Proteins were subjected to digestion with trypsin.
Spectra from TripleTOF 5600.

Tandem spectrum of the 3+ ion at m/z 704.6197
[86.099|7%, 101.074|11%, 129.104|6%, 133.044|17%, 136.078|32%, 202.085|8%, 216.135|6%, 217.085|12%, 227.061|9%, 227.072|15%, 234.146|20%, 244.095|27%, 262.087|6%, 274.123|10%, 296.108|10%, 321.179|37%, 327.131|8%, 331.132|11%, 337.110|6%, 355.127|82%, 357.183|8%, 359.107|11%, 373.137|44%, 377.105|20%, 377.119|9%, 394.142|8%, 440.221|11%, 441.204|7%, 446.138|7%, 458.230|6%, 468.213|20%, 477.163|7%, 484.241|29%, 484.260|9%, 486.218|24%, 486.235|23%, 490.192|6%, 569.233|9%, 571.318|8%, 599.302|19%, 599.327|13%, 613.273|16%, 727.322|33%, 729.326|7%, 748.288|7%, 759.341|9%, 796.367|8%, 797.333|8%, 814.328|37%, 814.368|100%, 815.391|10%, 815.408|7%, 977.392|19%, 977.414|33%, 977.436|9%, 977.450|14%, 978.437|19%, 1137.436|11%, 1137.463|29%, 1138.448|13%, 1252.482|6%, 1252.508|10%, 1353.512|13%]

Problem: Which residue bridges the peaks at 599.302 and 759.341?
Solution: The peaks are 160.039 apart, matching cysteine (C) with carbamidomethylation with residue mass 160.031.

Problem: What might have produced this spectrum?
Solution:
* EDQLLC[+57.0215]TDC[+57.0215]YSNEYSSK (secure, 99%)

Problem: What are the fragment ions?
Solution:
imm(L/I)	86.099
y(1)-H2O	129.104
imm(C(cam))	133.044
imm(Y)	136.078
int(SN)	202.085
y(2)-H2O	216.135
a(2)	217.085
y(2)	234.146
int(DQ)	244.095
int(C[+57.0215]T)	262.087
int(LC[+57.0215])	274.123
y(3)	321.179
b(3)-H2O	355.127
b(3)	373.137
b(4)-H2O	468.213
y(4)	484.241
b(4)	486.218
y(9)++	569.233
b(5)	599.302
y(5)	613.273
y(6)	727.322
y(12)-H2O++	748.288
b(6)	759.341
y(7)-NH3	797.333
y(7)	814.368
y(8)	977.414
y(9)	1137.463
y(10)	1252.482
y(11)	1353.512

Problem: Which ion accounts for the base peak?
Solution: m/z 814.368 is due to y(7), that is, the last 7 residues (SNEYSSK), charge 1+.

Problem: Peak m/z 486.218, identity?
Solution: The ion b(4) gives the peak at m/z 486.218; it corresponds to the first 4 residues (EDQL), charge 1+.

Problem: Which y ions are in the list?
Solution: y2, y3, y4, y5, y6, y7, y8, y9, y10 and y11.

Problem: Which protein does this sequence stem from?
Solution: Four and a half LIM domains protein 2 (FHL2, Q14192), residues 84 to 100.